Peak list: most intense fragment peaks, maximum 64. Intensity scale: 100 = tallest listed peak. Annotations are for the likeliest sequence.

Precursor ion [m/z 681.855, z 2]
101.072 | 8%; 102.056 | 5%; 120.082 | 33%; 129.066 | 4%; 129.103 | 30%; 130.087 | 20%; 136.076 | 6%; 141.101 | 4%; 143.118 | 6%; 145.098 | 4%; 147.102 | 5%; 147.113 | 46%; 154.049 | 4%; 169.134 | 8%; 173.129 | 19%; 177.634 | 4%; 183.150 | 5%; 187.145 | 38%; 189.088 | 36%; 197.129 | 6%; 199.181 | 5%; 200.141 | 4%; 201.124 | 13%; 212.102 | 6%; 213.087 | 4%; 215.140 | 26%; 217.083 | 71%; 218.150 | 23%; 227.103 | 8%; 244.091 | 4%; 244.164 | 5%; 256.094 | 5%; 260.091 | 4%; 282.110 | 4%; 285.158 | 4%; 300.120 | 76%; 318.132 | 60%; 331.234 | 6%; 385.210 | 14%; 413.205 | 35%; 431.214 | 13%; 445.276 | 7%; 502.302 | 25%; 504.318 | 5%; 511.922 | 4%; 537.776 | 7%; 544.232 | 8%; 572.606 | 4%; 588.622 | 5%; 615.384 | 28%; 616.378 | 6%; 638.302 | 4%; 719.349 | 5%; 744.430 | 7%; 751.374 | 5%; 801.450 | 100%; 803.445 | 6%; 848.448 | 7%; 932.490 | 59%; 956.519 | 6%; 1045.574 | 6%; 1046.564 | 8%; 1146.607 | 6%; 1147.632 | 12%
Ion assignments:
147.113 y1 +K
218.150 y2 +A
331.234 y3 +I
445.276 y4 +N
502.302 y5 +G
615.384 y6 +L
744.430 y7 +E
801.450 y8 +G
932.490 y9 +M
1045.574 y10 +L
1146.607 y11 +T
217.083 b2 +SE
318.132 b3 +T
431.214 b4 +L
129.103 y1-H2O
130.087 y1-NH3
200.141 y2-H2O
201.124 y2-NH3
300.120 b3-H2O
413.205 b4-H2O
189.088 a2
187.145 internal TL-CO
197.129 internal TL-H2O
215.140 internal TL
285.158 internal LGN
102.056 imm. E
Possible identities:
1. SETLMGELGNIAK (prob. 99%)
PTMs: none; Elemental formula: C57H99N15O21S; Explained intensity: 74%; Cleavages seen: 11 of 12; Species: Homo sapiens; Order taken from the database: S1-E2

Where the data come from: Sample origin: Homo sapiens. The sample: method: Q Exactive, LC-MS/MS. Fragmentation used: HCD.